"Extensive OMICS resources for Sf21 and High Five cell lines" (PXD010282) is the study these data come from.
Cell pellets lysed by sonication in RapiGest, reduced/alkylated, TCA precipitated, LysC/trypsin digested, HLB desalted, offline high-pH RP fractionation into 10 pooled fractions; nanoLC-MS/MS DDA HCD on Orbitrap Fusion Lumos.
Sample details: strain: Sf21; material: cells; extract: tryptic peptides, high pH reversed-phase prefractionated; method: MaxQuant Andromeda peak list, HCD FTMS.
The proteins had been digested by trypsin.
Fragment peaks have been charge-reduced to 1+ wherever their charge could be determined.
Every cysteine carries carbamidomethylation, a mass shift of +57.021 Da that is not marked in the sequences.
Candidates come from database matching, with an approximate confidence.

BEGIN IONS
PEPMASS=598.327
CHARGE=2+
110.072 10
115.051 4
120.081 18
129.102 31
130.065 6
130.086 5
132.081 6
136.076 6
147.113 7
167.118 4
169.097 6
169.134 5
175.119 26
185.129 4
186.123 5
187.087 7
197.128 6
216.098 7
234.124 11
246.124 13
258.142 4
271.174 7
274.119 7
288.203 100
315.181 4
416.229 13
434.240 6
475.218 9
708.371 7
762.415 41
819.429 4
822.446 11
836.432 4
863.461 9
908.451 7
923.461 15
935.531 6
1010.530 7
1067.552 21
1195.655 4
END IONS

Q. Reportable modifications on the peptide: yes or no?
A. No modification to report.

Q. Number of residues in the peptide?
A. The peptide has 10 residues.

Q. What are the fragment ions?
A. 288.203 (y(2)) | 762.415 (y(6)) | 175.119 (y(1)) | 1067.552 (y(9)) | 120.081 (F immonium) | 416.229 (b(4)-H2O) | 863.461 (y(7)) | 475.218 (int PVYD) | 1010.530 (y(8)) | 908.451 (b(8)) | 271.174 (y(2)-NH3) | 197.128 (int PV) | 434.240 (b(4)) | 136.076 (Y immonium) | 169.097 (b(2)-NH3) | 186.123 (b(2)) | 169.134 (int PV-CO) | 315.181 (b(3)-H2O)

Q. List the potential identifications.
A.
1. KGFTPVYDIR 0.99

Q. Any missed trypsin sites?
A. The count is 1, after K1.

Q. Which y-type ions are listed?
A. y1, y2, y6, y7, y8 and y9.